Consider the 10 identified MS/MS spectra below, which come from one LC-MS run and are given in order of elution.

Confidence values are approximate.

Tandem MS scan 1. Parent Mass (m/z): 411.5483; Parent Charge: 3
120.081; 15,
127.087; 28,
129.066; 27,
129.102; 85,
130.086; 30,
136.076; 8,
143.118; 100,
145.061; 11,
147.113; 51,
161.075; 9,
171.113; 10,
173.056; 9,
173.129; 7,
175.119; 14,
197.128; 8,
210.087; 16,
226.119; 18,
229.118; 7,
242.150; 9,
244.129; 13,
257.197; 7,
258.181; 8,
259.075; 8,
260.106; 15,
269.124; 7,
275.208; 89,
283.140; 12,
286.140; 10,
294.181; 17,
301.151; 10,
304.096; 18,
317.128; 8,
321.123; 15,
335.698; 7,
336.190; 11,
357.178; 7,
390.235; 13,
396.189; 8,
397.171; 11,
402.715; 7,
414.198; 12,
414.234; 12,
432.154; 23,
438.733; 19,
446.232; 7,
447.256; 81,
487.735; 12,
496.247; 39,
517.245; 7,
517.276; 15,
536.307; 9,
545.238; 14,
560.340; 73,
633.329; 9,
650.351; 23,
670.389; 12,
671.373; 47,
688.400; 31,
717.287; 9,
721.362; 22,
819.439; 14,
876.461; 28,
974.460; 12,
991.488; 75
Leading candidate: AGLN(+0.98)GMQLGDKK
Confidence in the match: confident, 99%
Fragment annotation: 147.11 [y1], 275.21 [y2], 390.24 [y3], 447.26 [y4], 560.34 [y5], 688.40 [y6], 819.44 [y7], 876.46 [y8], 438.73 [y8++], 991.49 [y9], 496.25 [y9++], 129.07 [b2], 242.15 [b3], 357.18 [b4], 414.20 [b5], 545.24 [b6], 129.10 [y1-H2O], 130.09 [y1-NH3], 257.20 [y2-H2O], 258.18 [y2-NH3], 670.39 [y6-H2O], 671.37 [y6-NH3], 335.70 [y6-H2O++], 336.19 [y6-NH3++], 974.46 [y9-NH3], 487.74 [y9-NH3++], 396.19 [b5-H2O], 397.17 [b5-NH3], 517.25 [a6], 143.12 [int(GL-CO)], 145.06 [int(N(+0.98)G-CO)], 171.11 [int(GL)], 173.06 [int(N(+0.98)G)], 229.12 [int(LN(+0.98))], 244.13 [int(DK)], 260.11 [int(MQ)], 286.14 [int(GLN(+0.98))], 301.15 [int(GDK)], 304.10 [int(N(+0.98)GM)], 317.13 [int(GMQ)], 414.23 [int(LGDK)], 432.15 [int(N(+0.98)GMQ)]

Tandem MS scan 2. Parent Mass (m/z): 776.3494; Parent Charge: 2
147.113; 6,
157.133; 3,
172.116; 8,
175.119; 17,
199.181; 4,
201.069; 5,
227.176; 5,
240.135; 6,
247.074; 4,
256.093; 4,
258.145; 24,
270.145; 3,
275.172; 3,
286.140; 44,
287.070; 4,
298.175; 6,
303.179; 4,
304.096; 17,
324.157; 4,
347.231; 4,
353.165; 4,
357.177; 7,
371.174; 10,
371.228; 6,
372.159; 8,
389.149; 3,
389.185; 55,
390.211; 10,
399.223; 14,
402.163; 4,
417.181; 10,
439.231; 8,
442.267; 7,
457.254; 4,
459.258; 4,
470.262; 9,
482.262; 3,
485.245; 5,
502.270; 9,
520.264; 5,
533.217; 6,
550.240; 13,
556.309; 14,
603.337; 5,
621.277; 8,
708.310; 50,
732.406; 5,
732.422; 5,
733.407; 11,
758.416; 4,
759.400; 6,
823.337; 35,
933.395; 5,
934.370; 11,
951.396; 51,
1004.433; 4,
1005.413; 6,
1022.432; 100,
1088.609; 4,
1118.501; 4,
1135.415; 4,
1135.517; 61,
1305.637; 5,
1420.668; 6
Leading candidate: MN(+0.98)GILAQDSAC(+57.02)SQR
Confidence in the match: confident, 99%
Fragment annotation: 175.12 [y1], 303.18 [y2], 390.21 [y3], 550.24 [y4], 621.28 [y5], 708.31 [y6], 823.34 [y7], 951.40 [y8], 1022.43 [y9], 1135.52 [y10], 247.07 [b2], 304.10 [b3], 417.18 [b4], 533.22 [y4-NH3], 934.37 [y8-NH3], 1005.41 [y9-NH3], 1118.50 [y10-NH3], 287.07 [b3-NH3], 389.19 [a4], 199.18 [int(IL-CO)], 227.18 [int(IL)], 286.14 [int(N(+0.98)GI)], 399.22 [int(N(+0.98)GIL)], 402.16 [int(AQDS)]

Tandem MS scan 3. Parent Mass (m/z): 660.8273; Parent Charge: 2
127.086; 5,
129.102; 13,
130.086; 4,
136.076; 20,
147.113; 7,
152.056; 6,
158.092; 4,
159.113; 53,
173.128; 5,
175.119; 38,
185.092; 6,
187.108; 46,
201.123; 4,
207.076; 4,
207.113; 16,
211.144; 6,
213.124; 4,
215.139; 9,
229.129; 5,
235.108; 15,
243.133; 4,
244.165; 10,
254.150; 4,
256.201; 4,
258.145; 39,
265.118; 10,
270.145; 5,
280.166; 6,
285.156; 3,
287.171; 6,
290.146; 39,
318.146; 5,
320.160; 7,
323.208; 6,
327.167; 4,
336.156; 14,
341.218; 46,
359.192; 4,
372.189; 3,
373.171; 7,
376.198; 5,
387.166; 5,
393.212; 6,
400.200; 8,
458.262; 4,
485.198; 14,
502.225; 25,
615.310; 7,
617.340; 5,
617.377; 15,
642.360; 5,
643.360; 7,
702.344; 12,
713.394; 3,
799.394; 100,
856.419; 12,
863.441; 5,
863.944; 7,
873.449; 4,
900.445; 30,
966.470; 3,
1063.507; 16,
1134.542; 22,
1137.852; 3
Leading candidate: SVAYTPSLPDDR
Confidence in the match: confident, 99%
Fragment annotation: 175.12 [y1], 290.15 [y2], 502.23 [y4], 615.31 [y5], 702.34 [y6], 799.39 [y7], 400.20 [y7++], 900.45 [y8], 1063.51 [y9], 1134.54 [y10], 187.11 [b2], 258.15 [b3], 158.09 [y1-NH3], 387.17 [y3-H2O], 485.20 [y4-NH3], 159.11 [a2], 173.13 [int(SL-CO)], 185.09 [int(PS)], 201.12 [int(SL)], 207.11 [int(AY-CO)], 211.14 [int(LP)], 235.11 [int(AY)], 265.12 [int(YT)], 318.15 [int(AYT-H2O)], 336.16 [int(AYT)], 136.08 [imm(Y)]

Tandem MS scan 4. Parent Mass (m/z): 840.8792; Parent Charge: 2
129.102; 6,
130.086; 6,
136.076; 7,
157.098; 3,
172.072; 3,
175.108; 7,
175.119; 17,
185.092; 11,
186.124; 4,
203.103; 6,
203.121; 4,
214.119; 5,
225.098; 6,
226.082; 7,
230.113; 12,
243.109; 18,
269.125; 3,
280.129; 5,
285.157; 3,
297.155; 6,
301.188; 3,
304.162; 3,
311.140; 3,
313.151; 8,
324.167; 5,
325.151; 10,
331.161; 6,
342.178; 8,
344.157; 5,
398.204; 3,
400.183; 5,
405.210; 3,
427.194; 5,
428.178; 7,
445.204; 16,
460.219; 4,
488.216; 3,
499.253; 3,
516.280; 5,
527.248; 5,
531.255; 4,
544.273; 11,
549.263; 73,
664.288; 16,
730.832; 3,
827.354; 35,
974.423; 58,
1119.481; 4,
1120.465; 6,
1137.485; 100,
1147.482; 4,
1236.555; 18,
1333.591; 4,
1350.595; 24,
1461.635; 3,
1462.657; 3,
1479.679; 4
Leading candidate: TTQNVYFYDGSTER
Confidence in the match: confident, 99%
Fragment annotation: 175.12 [y1], 304.16 [y2], 405.21 [y3], 549.26 [y5], 664.29 [y6], 827.35 [y7], 974.42 [y8], 1137.49 [y9], 1236.56 [y10], 1350.60 [y11], 203.10 [b2], 331.16 [b3], 445.20 [b4], 544.27 [b5], 531.26 [y5-H2O], 1119.48 [y9-H2O], 1120.47 [y9-NH3], 1461.64 [y12-NH3], 730.83 [y12-H2O++], 185.09 [b2-H2O], 313.15 [b3-H2O], 427.19 [b4-H2O], 428.18 [b4-NH3], 527.25 [b5-NH3], 175.11 [a2], 516.28 [a5], 186.12 [int(NV-CO)], 214.12 [int(NV)], 230.11 [int(TQ)], 243.11 [int(QN)], 311.14 [int(YF)], 342.18 [int(QNV)], 344.16 [int(TQN)], 136.08 [imm(Y)]

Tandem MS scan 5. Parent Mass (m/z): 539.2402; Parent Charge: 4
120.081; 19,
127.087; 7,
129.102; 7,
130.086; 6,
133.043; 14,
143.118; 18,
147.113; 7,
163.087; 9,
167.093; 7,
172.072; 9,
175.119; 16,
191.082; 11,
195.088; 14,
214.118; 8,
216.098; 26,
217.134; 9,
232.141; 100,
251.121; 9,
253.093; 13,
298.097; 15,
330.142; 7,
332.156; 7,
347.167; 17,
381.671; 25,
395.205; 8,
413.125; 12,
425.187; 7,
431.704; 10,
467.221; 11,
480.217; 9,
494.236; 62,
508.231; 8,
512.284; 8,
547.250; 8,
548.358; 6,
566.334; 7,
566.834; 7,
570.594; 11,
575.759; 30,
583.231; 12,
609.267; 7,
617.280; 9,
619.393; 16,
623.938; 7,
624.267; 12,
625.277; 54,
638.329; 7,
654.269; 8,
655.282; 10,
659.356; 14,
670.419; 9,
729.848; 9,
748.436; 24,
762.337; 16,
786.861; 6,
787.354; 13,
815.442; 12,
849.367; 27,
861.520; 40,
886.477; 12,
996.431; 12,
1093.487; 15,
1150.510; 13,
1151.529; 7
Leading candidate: (+43.01)-AGLC(+57.02)HDLGHGPFSHMFDGR
Confidence in the match: confident, 99%
Fragment annotation: 175.12 [y1], 232.14 [y2], 347.17 [y3], 494.24 [y4], 625.28 [y5], 762.34 [y6], 381.67 [y6++], 849.37 [y7], 425.19 [y7++], 996.43 [y8], 1093.49 [y9], 547.25 [y9++], 1150.51 [y10], 575.76 [y10++], 786.86 [y14++], 570.59 [y15+++], 623.94 [y16+++], 172.07 [b2], 330.14 [y3-NH3], 167.09 [int(GH-CO)], 195.09 [int(GH)], 253.09 [int(HD)], 298.10 [int(C(+57.02)H)], 413.13 [int(C(+57.02)HD)], 120.08 [imm(F)], 133.04 [imm(C(cam))], 624.27 [y16+++ M+1]

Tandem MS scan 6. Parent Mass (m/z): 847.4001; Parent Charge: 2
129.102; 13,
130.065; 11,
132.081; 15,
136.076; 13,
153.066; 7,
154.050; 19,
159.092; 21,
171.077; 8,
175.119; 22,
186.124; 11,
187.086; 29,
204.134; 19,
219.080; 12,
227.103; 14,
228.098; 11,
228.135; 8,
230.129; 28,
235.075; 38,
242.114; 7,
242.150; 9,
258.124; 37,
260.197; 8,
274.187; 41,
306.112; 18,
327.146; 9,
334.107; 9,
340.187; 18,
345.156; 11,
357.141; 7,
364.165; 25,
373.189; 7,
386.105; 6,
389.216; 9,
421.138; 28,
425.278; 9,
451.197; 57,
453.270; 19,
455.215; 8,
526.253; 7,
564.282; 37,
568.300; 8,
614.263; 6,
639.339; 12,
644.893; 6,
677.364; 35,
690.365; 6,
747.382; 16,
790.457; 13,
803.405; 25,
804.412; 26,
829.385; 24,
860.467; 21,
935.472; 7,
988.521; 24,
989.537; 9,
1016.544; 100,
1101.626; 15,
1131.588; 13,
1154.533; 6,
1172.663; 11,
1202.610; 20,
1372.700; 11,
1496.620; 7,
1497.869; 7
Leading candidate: AWSM(+15.99)ADPELLLSC(+57.02)GK
Confidence in the match: confident, 99%
Fragment annotation: 204.13 [y2], 364.17 [y3], 451.20 [y4], 564.28 [y5], 677.36 [y6], 790.46 [y7], 1016.54 [y9], 1202.61 [y11], 258.12 [b2], 345.16 [b3], 129.10 [y1-H2O], 186.12 [y2-H2O], 327.15 [b3-H2O], 230.13 [a2], 306.11 [int(SM(+15.99)A)], 334.11 [int(M(+15.99)AD)], 340.19 [int(PEL)], 421.14 [int(SM(+15.99)AD)], 453.27 [int(PELL)], 455.22 [int(DPEL)], 159.09 [imm(W)]

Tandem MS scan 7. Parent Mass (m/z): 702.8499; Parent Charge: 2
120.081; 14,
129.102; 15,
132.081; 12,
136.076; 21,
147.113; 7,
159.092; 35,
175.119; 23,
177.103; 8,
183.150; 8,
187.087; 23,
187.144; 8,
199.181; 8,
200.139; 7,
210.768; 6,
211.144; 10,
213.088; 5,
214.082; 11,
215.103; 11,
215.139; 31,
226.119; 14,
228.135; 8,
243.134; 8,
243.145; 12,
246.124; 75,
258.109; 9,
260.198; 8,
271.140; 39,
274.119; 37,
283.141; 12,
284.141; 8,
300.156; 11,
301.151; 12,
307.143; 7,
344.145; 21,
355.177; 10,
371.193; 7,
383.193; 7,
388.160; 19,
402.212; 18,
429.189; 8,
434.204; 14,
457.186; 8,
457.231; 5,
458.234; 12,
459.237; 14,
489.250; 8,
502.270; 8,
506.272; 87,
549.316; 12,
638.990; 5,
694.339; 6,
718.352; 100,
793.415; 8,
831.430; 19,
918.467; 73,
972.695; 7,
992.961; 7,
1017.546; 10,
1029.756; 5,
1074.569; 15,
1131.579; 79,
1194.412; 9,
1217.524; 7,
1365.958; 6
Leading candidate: SWGGVSIPN(+0.98)SPFR
Confidence in the match: confident, 99%
Fragment annotation: 175.12 [y1], 506.27 [y4], 718.35 [y6], 831.43 [y7], 918.47 [y8], 1131.58 [y11], 274.12 [b2], 388.16 [b4], 402.21 [y3-NH3], 489.25 [y4-NH3], 246.12 [a2], 694.34 [parent-NH3++], 183.15 [int(IP-CO)], 211.14 [int(IP)], 213.09 [int(PN(+0.98))], 301.15 [int(GGVS)], 120.08 [imm(F)], 159.09 [imm(W)]

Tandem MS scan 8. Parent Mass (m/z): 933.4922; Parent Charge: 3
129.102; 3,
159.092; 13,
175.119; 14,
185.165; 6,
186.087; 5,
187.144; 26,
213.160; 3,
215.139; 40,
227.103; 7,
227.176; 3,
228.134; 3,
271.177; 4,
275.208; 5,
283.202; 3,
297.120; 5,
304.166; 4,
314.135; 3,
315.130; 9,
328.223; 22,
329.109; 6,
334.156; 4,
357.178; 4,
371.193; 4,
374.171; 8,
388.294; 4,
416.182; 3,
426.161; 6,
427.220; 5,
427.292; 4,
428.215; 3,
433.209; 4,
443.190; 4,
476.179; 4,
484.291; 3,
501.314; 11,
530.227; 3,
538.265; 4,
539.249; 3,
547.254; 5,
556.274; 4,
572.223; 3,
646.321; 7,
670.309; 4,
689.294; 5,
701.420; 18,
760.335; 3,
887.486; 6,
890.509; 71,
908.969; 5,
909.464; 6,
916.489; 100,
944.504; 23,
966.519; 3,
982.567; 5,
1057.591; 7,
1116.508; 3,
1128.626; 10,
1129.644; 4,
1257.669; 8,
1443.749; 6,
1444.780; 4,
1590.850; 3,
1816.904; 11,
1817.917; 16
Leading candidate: TLLVQGQELPEFWEALGGEPSEIKK
Confidence in the match: confident, 99%
Fragment annotation: 275.21 [y2], 388.29 [y3], 701.42 [y6], 887.49 [y8], 944.50 [y9], 1057.59 [y10], 1128.63 [y11], 1257.67 [y12], 1443.75 [y13], 1816.90 [y16], 908.97 [y16++], 215.14 [b2], 328.22 [b3], 427.29 [b4], 129.10 [y1-H2O], 187.14 [a2], 228.13 [int(LGG)], 297.12 [int(GQE-H2O)], 314.14 [int(EPS)], 315.13 [int(GQE)], 357.18 [int(LGGE)], 371.19 [int(QEL)], 374.17 [int(PEF)], 427.22 [int(PSEI)], 428.22 [int(GQEL)], 443.19 [int(QGQE)], 689.29 [int(PEFWE)], 760.34 [int(PEFWEA)], 159.09 [imm(W)], 909.46 [y16++ M+1], 1817.92 [y16 M+1]

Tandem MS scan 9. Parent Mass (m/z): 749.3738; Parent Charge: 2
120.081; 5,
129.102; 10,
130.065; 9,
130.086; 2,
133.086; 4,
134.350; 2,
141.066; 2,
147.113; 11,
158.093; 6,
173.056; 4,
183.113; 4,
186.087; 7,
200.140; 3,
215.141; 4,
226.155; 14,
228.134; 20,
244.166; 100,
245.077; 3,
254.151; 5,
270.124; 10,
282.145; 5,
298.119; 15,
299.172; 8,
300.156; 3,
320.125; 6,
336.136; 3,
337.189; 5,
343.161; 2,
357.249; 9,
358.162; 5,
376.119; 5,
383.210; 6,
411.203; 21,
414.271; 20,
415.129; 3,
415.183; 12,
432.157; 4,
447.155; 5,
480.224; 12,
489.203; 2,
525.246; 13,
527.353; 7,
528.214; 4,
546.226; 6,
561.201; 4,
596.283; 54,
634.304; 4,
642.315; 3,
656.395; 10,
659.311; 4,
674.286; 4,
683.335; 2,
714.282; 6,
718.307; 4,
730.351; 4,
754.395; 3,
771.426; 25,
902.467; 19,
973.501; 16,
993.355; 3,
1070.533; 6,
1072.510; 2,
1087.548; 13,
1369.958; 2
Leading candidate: (-17.03)-QWLNAMDEIGLPK
Confidence in the match: confident, 99%
Fragment annotation: 147.11 [y1], 244.17 [y2], 357.25 [y3], 414.27 [y4], 527.35 [y5], 656.40 [y6], 771.43 [y7], 902.47 [y8], 973.50 [y9], 1087.55 [y10], 298.12 [b2], 411.20 [b3], 525.25 [b4], 596.28 [b5], 129.10 [y1-H2O], 130.09 [y1-NH3], 226.16 [y2-H2O], 754.40 [y7-NH3], 270.12 [a2], 383.21 [a3], 158.09 [int(NA-CO)], 186.09 [int(NA)], 200.14 [int(LN-CO)], 228.13 [int(LN)], 245.08 [int(DE)], 282.15 [int(EIG-H2O)], 299.17 [int(LNA)], 300.16 [int(EIG)], 358.16 [int(DEI)], 376.12 [int(MDE)], 415.18 [int(DEIG)], 432.16 [int(NAMD)], 447.16 [int(AMDE)], 489.20 [int(MDEI)]

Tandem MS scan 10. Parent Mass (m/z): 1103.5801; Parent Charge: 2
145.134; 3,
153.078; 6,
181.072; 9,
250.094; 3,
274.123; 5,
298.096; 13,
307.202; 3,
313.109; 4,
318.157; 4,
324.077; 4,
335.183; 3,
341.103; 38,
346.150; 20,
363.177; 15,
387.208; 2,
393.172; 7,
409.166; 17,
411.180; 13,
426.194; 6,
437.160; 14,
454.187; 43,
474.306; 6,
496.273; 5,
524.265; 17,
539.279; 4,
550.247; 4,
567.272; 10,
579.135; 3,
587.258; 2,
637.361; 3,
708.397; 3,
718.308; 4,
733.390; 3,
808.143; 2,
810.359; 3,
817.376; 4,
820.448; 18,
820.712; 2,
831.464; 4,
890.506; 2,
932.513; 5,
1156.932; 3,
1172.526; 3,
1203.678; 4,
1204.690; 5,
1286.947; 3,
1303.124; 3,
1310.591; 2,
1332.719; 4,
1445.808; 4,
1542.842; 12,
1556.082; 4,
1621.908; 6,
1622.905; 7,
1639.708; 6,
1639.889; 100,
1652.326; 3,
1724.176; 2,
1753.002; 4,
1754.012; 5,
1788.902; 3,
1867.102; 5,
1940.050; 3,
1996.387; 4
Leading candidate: (+43.01)-HC(+57.02)LLPPLESLATVEETVVR
Confidence in the match: confident, 99%
Fragment annotation: 474.31 [y4], 831.46 [y7], 932.51 [y8], 1203.68 [y11], 1332.72 [y12], 1445.81 [y13], 1542.84 [y14], 1639.89 [y15], 820.45 [y15++], 1753.00 [y16], 181.07 [b1], 341.10 [b2], 454.19 [b3], 567.27 [b4], 1621.91 [y15-H2O], 153.08 [a1], 313.11 [a2], 426.19 [a3], 539.28 [a4], 274.12 [int(C(+57.02)L)], 387.21 [int(C(+57.02)LL)], 637.36 [int(PPLESL)], 1204.69 [y11 M+1], 1622.91 [y15-H2O M+1], 1754.01 [y16 M+1]

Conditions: The sample was obtained from Homo sapiens. Fragmentation used: HCD.